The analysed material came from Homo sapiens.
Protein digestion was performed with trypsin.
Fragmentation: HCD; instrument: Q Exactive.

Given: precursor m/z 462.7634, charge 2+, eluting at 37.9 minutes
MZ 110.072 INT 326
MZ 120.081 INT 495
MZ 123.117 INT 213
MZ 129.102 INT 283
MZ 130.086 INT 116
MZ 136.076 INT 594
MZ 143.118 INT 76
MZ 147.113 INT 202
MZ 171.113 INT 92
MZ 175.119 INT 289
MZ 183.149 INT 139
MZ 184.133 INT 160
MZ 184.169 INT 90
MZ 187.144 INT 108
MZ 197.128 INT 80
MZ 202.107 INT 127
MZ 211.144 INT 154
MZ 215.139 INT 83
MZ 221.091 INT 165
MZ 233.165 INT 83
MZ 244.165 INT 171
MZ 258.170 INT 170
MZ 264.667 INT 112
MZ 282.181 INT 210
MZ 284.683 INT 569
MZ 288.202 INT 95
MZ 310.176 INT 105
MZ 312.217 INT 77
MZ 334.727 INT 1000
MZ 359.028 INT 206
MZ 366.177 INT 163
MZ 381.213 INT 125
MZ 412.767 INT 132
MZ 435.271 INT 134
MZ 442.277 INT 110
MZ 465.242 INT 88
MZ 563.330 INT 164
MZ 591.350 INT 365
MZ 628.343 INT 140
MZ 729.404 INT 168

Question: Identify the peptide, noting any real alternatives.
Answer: YGIPLAYK (0.99)

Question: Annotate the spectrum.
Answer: {"129.102": "y1-H2O+", "130.086": "y1-NH3+", "136.076": "imm(Y)", "147.113": "y1+", "221.091": "b2+", "282.181": "internal-PLA", "310.176": "y2+", "381.213": "y3+", "591.350": "y5+"}

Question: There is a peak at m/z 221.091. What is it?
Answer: It is b2+ at m/z 221.091: the first 2 residues (YG), charge 1+.

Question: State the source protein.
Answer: Serine/threonine-protein kinase Nek1 (NEK1, Q96PY6), residues 315 to 322.